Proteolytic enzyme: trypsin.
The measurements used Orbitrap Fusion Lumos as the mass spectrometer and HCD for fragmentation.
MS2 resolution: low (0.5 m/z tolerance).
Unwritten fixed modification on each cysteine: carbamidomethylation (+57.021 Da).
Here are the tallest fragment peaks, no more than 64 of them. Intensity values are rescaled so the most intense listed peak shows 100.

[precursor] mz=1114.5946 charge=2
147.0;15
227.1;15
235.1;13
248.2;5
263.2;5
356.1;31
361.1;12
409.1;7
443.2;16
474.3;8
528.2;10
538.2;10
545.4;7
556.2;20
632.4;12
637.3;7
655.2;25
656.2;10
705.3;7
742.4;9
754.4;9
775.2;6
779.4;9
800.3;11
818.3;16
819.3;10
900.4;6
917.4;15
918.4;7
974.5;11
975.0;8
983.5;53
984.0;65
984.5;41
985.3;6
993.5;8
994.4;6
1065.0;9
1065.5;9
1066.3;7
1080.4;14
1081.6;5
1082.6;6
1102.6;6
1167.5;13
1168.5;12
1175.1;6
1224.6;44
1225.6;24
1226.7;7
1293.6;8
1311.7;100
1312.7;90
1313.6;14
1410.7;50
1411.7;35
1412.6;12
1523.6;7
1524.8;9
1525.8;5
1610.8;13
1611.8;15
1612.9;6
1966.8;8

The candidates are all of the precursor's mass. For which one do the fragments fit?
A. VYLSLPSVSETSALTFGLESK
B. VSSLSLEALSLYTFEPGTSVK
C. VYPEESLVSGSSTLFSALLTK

Candidate C: VYPEESLVSGSSTLFSALLTK. How many b and y ions match? 4 for A, 4 for B and 22 for C.

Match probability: 0.90
Annotation: 147.0 = y1 | 248.2 = y2 | 361.1 = y3 | 474.3 = y4 | 545.4 = y5 | 632.4 = y6 | 779.4 = y7 | 993.5 = y9 | 1080.4 = y10 | 1167.5 = y11 | 1224.6 = y12 | 1311.7 = y13 | 1410.7 = y14 | 1610.8 = y16 | 984.0 = y19^2 | 1065.0 = y20^2 | 263.2 = b2 | 705.3 = b6 | 818.3 = b7 | 917.4 = b8 | 528.2 = y5-NH3 | 1293.6 = y13-H2O | 974.5 = y19-H2O^2 | 800.3 = b7-H2O | 900.4 = b8-NH3 | 235.1 = a2 | 819.3 = b7+i | 918.4 = b8+i | 994.4 = y9+i | 1081.6 = y10+i | 1168.5 = y11+i | 1225.6 = y12+i | 1312.7 = y13+i | 1411.7 = y14+i | 1611.8 = y16+i